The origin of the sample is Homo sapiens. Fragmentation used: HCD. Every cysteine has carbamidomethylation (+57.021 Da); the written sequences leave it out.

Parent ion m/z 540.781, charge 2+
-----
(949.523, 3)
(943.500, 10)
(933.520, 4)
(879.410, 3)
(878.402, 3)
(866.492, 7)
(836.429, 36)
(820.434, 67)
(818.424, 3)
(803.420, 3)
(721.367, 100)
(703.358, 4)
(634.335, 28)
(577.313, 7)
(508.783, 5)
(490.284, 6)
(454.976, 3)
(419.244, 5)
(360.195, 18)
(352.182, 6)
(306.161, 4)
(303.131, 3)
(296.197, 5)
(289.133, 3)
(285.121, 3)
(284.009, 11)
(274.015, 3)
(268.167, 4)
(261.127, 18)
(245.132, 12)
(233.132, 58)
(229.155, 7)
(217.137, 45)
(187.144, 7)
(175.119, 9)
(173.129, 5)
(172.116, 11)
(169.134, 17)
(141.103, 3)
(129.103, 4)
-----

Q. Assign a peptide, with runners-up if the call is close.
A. M(ox)IVSGSAIMR (99%)

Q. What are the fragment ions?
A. [(175.119, "y1"), (217.137, "internal-IM-CO"), (233.132, "a2"), (245.132, "internal-IM"), (261.127, "b2"), (289.133, "y2-NH3"), (296.197, "b3-CH4SO"), (303.131, "internal-SGSA"), (306.161, "y2"), (352.182, "y7-H2O++"), (360.195, "b3"), (419.244, "y3"), (490.284, "y4"), (508.783, "precursor-CH4SO++"), (577.313, "y5"), (634.335, "y6"), (703.358, "y7-H2O"), (721.367, "y7"), (820.434, "y8"), (933.520, "y9")]

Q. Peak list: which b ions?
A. b2 and b3.

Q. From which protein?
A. Ribulose-phosphate 3-epimerase (RPE, Q96AT9), residues 193 to 202.